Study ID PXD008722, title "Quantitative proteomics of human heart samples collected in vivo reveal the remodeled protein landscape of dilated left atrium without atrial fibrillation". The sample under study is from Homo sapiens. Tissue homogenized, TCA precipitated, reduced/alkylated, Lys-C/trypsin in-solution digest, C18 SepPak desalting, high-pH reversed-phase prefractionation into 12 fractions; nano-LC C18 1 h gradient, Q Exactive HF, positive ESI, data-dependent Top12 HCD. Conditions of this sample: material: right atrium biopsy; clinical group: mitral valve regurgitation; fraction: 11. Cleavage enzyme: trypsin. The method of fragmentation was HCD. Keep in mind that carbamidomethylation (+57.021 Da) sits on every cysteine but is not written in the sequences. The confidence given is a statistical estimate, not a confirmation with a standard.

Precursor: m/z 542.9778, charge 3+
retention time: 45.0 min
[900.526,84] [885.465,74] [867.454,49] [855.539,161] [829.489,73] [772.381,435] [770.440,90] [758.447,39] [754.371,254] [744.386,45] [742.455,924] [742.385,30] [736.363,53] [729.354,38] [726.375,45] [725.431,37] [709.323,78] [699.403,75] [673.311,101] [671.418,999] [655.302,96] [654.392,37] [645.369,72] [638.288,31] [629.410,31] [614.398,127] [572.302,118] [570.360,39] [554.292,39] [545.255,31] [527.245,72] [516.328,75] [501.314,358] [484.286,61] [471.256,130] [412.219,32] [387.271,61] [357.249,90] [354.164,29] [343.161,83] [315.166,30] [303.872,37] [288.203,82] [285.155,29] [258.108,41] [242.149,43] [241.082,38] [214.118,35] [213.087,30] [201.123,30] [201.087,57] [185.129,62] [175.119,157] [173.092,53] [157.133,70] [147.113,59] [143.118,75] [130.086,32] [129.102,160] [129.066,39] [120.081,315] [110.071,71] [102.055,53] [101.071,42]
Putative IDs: {"Q[+0.9840]ATKDAGVIAGLNVLR": 0.99}
Formula: C70H123N21O23
Theoretical neutral mass: 1625.9101 Da
Intensity explained: 69%
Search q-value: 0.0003
Order not fixed by the main ion series: Q1-A2, T3-D5, A6-G7
Labelled peaks: y1 at 175.119, y2 at 288.203, y3 at 387.271, y4 at 501.314, y5 at 614.398, y6 at 671.418, y7 at 742.455, y8 at 855.539, b2 at 201.087, b5 at 545.255, b7 at 673.311, b8 at 772.381, b9 at 885.465, y4-NH3 at 484.286, y6-NH3 at 654.392, y7-NH3 at 725.431, b4-H2O at 412.219, b5-H2O at 527.245, b7-H2O at 655.302, b8-H2O at 754.371, b9-H2O at 867.454, a1 at 102.055, a2 at 173.092, a8 at 744.386, AG-CO internal at 101.071, AG internal at 129.066, IA-CO internal at 157.133, IA internal at 185.129, NV internal at 214.118, IAG internal at 242.149, GLN internal at 285.155, KDA internal at 315.166, DAGV internal at 343.161